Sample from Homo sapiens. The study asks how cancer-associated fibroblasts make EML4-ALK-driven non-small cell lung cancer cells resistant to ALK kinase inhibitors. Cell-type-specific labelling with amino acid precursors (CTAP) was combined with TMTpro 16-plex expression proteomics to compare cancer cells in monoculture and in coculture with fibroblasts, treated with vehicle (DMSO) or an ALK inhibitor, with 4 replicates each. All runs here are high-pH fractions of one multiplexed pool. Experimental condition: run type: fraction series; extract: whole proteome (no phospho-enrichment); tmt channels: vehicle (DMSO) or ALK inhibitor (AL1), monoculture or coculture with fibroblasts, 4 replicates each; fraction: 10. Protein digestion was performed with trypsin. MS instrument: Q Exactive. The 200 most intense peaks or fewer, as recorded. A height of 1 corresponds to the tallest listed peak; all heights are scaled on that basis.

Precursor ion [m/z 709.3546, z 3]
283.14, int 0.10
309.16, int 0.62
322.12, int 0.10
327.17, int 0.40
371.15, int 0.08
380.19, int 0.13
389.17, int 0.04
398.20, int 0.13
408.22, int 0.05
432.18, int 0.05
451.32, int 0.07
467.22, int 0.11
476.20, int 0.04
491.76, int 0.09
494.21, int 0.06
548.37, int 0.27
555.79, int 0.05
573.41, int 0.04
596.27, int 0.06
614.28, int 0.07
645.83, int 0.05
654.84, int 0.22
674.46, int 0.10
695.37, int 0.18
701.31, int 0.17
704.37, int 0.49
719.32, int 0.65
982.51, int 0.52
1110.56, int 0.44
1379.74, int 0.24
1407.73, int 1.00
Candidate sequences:
  (tmtpro)-RFC(cam)VDQPTVPQTASES: strong, 90%
Modified residues: a TMTpro tag on the N-terminus and carbamidomethylation on C3; Chemical formula: C84[13C]7H145N23[15N]2O31S; Precursor error: -0.7 ppm; Explained intensity: 84%; Protein match: B-cell CLL/lymphoma 7 protein family member B (BCL7B, Q9BQE9); Precursor neutral mass: 2125.042 Da; Order not fixed by the main ion series: R1-D5, P7-T8, P10-Q11, T12-A13, S14-S16
Interpreted peaks:
309.16  internal QPT-H2O
322.12  y3
327.17  internal QPT
389.17  internal TASE
398.20  internal PQTA
476.20  y5-H2O
491.76  b5^2
494.21  y5
555.79  b6^2
614.28  internal PQTASE
645.83  b8-H2O^2
654.84  b8^2
695.37  b9-H2O^2
701.31  y7-H2O
704.37  b9^2
719.32  y7
982.51  b5
1110.56  b6
1379.74  a9
1407.73  b9